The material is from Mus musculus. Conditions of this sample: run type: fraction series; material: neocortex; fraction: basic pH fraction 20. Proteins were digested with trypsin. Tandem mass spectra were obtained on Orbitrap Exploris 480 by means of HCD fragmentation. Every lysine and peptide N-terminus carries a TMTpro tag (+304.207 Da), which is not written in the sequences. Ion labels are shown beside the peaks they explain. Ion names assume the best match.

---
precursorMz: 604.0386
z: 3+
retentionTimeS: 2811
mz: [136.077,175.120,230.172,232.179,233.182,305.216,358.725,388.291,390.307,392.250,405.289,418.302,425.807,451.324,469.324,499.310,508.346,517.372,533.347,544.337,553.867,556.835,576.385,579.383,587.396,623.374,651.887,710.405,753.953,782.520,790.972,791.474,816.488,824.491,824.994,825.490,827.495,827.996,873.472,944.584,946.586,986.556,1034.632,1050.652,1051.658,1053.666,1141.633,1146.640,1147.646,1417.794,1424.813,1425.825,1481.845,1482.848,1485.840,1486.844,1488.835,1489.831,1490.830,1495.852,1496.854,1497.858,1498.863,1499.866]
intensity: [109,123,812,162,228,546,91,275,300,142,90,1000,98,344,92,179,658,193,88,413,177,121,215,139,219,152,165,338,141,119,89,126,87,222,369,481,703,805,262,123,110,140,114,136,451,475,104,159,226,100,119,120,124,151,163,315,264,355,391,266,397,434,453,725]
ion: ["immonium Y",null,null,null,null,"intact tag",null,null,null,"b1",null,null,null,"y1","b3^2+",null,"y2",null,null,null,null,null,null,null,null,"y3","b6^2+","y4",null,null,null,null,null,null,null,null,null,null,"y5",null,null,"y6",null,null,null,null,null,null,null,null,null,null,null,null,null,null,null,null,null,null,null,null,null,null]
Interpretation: SKLYSDGK (fairly confident)
Elemental formula: C63[13C]21H139N13[15N]6O23; Monoisotopic mass: 1809.0818 Da; Error: +6.7 ppm; Bond coverage: 7 of 7; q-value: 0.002; Protein match: Disintegrin and metalloproteinase domain-containing protein 10 (Adam10, O35598); Organism: Mus musculus